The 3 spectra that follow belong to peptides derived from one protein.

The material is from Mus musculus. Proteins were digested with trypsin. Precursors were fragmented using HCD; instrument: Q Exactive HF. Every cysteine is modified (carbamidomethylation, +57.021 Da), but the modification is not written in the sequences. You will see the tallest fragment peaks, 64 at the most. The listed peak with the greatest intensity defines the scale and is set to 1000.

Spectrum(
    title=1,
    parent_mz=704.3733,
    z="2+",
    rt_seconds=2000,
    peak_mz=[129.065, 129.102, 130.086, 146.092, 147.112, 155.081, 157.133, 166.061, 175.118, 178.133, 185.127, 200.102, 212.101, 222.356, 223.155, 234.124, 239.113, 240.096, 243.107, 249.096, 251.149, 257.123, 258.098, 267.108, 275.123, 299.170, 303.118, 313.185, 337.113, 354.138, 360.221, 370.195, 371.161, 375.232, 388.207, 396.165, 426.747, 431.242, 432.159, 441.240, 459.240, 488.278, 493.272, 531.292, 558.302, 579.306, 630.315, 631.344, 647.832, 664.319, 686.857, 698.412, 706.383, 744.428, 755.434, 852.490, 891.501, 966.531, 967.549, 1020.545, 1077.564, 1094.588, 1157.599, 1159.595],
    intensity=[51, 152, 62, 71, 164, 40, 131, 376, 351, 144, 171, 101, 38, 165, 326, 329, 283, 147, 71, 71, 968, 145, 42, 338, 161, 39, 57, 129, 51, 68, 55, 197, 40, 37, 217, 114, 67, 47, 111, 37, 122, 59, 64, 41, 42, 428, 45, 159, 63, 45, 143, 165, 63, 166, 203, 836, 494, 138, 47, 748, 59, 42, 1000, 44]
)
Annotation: y(1) 175.118 | a(2) 223.155 | int HE-CO 239.113 | int HE-H2O 249.096 | b(2) 251.149 | int QQ 257.123 | int HE 267.108 | int HH 275.123 | b(3)-H2O 370.195 | y(3) 375.232 | b(3) 388.207 | y(9)++ 579.306 | y(5) 631.344 | y(10)++ 647.832 | b(5) 664.319 | y(6) 744.428 | y(7) 891.501 | y(8) 1020.545 | y(9) 1157.599
Peptide: LHHEFLQQSLR
Match confidence: very strong
Another precursor seems to contribute: LAQQNPGPLQNVK, 2+, precursor 703.89. Ions: y(1) 147.112 | b(2) 185.127 | b(3) 313.185 | y(3) 360.221 | y(4) 488.278 | y(6) 698.412 | y(7) 755.434 | y(8) 852.490 | y(9) 966.531 | y(10) 1094.588

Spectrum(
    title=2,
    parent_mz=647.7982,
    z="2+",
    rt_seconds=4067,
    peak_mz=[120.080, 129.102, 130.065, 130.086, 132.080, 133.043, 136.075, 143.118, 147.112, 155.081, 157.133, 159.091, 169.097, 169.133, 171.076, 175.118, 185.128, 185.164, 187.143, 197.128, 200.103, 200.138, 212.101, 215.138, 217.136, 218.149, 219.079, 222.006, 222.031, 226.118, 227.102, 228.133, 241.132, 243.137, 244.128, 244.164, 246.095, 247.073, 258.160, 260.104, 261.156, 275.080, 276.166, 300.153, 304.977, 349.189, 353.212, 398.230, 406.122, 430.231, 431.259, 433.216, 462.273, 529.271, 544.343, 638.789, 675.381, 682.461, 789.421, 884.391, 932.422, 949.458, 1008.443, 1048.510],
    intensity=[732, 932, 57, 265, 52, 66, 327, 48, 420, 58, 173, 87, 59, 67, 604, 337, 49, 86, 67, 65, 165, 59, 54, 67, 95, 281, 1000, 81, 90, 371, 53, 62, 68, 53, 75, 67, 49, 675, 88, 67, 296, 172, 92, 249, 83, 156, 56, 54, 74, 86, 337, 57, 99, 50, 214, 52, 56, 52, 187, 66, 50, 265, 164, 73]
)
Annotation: y(1)-H2O 129.102 | y(1)-NH3 130.086 | imm. C(cam) 133.043 | y(1) 147.112 | a(2) 219.079 | y(2)-NH3 244.128 | b(2) 247.073 | y(2) 261.156 | int CNM 406.122 | y(4) 431.259 | y(5) 544.343 | parent-H2O++ 638.789 | y(6) 675.381 | y(7) 789.421 | y(8)-NH3 932.422 | y(8) 949.458 | y(9) 1048.510
Peptide: DMVCNMLGLNK
Match confidence: very strong

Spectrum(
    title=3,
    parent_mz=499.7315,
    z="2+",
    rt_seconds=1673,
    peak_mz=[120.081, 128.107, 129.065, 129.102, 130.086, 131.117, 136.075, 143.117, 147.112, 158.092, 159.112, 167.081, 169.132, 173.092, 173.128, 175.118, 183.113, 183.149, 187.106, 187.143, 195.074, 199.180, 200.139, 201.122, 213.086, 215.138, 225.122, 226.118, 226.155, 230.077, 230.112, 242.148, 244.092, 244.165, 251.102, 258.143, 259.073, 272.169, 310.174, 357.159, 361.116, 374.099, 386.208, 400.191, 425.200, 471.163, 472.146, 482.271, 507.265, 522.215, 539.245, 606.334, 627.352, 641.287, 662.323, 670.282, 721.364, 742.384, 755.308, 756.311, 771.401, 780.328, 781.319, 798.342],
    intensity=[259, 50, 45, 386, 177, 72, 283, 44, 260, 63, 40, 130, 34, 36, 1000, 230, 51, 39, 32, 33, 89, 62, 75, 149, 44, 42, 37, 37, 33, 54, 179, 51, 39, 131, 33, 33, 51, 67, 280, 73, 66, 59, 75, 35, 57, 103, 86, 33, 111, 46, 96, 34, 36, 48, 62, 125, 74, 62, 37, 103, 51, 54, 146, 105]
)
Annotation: y(1)-H2O 129.102 | y(1)-NH3 130.086 | imm. Y 136.075 | y(1) 147.112 | a(2) 173.128 | b(2)-H2O 183.113 | b(2) 201.122 | int ND 230.077 | int LQ 242.148 | y(2) 310.174 | int MND 361.116 | y(3) 425.200 | y(4)-NH3 522.215 | y(4) 539.245 | y(5) 670.282 | y(6)-H2O 780.328 | y(6)-NH3 781.319 | y(6) 798.342
Peptide: SLQMNDYK
Match confidence: very strong

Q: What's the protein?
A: Mediator of RNA polymerase II transcription subunit 23 (Med23, Q80YQ2).

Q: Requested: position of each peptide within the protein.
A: DMVCNMLGLNK (281-291), LHHEFLQQSLR (453-463), SLQMNDYK (466-473).

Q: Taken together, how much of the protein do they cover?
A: Together they cover 30 out of 1367 residues (2%).